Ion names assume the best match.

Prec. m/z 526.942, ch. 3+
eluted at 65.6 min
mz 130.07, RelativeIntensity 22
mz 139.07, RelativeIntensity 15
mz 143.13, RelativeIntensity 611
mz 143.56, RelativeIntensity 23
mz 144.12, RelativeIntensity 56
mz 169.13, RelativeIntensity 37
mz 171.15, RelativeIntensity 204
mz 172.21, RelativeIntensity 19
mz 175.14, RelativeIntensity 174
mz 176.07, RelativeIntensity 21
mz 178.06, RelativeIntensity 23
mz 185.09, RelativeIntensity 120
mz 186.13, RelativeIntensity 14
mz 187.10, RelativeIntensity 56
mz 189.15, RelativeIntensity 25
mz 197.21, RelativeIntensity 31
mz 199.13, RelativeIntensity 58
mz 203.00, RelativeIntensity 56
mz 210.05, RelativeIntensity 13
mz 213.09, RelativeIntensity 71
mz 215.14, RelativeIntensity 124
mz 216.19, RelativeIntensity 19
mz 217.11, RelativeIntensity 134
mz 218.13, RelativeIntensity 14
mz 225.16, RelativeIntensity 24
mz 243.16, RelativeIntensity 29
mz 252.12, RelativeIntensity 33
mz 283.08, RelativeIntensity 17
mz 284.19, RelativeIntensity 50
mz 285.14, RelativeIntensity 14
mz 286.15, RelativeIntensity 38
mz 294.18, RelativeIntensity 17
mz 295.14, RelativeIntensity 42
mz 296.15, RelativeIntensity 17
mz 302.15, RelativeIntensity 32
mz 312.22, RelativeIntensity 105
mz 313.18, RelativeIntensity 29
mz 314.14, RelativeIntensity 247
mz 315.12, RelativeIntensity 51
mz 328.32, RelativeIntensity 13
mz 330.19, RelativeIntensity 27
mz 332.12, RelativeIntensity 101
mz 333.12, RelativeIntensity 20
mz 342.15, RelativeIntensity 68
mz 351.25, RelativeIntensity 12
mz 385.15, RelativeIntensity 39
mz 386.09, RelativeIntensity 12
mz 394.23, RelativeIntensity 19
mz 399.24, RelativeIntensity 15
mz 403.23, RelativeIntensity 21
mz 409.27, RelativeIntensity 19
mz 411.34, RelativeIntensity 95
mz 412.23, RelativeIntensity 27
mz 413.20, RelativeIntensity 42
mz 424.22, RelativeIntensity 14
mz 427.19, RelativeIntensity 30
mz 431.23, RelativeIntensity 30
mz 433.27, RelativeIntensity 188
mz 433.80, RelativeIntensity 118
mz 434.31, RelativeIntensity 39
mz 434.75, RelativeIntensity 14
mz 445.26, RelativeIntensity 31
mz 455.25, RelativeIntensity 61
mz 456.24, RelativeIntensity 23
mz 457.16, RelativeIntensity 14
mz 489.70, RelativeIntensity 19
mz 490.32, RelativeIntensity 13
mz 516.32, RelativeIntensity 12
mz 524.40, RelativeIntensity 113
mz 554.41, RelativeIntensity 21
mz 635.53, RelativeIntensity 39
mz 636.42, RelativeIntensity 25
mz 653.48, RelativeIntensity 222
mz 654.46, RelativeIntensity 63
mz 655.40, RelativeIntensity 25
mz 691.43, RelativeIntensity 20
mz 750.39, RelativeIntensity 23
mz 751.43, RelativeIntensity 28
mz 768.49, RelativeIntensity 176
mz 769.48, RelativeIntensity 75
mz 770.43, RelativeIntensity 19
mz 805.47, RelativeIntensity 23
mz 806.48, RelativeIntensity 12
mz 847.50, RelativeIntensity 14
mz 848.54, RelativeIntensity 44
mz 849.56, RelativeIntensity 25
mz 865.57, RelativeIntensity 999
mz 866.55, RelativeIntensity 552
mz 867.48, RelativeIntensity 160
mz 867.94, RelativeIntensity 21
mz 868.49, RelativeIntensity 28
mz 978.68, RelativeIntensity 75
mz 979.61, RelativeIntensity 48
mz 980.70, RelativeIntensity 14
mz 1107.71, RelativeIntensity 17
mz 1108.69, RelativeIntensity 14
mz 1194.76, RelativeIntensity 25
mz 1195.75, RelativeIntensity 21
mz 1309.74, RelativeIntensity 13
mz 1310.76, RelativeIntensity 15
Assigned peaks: 143.13 -> a2, 171.15 -> b2, 175.14 -> y1, 312.22 -> y2, 411.34 -> y3, 412.23 -> y3 13C, 433.27 -> y7++, 524.40 -> y4, 554.41 -> y9++, 635.53 -> y5-H2O, 653.48 -> y5, 654.46 -> y5 13C, 751.43 -> y6-NH3, 768.49 -> y6, 769.48 -> y6 13C, 848.54 -> y7-NH3, 849.56 -> y7-NH3 13C, 865.57 -> y7, 866.55 -> y7 13C, 978.68 -> y8, 979.61 -> y8 13C, 1194.76 -> y10, 1195.75 -> y10 13C, 1309.74 -> y11
Ranked matches: {"GLVDSELPDELVHR": "99%"}
Molecular formula: C68H111N19O24
Neutral mass: 1577.804 Da
Order not shown by the fragments: G1-L2

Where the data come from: Cleaved with trypsin. MS/MS fragmentation: HCD. MS2 resolution: low (0.5 m/z tolerance).